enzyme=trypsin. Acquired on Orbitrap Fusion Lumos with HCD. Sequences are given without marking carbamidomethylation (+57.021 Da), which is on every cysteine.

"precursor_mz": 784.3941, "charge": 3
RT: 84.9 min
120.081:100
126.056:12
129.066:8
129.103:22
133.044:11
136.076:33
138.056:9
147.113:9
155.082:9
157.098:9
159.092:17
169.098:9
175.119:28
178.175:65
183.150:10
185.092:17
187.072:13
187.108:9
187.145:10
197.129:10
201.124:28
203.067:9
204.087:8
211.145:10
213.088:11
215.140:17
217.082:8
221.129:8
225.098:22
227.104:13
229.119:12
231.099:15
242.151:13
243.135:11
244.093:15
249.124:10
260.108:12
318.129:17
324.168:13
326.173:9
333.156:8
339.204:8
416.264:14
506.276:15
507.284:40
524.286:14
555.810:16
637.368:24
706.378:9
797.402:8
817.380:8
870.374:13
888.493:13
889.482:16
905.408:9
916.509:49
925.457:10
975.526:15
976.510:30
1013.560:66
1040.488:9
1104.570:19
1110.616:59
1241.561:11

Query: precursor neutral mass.
The expression (m/z − 1.00728) × 3 evaluates to 2350.160 Da.

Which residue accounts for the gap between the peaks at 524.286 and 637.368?
That is a gap of 113.082, so it matches leucine or isoleucine (L/I) (residue mass 113.084).

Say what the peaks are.
y1+ +R = 175.119; y5+ = 706.378; y7+ +PL = 916.509; y8+ +P = 1013.560; y8++ = 507.284; y9+ +P = 1110.616; y9++ = 555.810; b2+ +SH = 225.098; b3+ +V = 324.168; b5+ +SL = 524.286; b6+ +L = 637.368; b7+ +C = 797.402; b9+ +GA = 925.457; b10+ +D = 1040.488; b12+ +SN = 1241.561; b5-H2O+ = 506.276; int(GAD) = 244.093; C(cam) immonium = 133.044; W immonium = 159.092

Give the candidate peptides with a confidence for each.
1. SHVSLLCGADSNPPPLLTWMR | 0.99

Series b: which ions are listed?
b2, b3, b5, b6, b7, b9, b10 and b12.

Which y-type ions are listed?
y1, y5, y7, y8 and y9.

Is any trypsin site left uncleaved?
Missed sites: 0.

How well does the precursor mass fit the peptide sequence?
Calc. m/z 784.3927, error +1.8 ppm.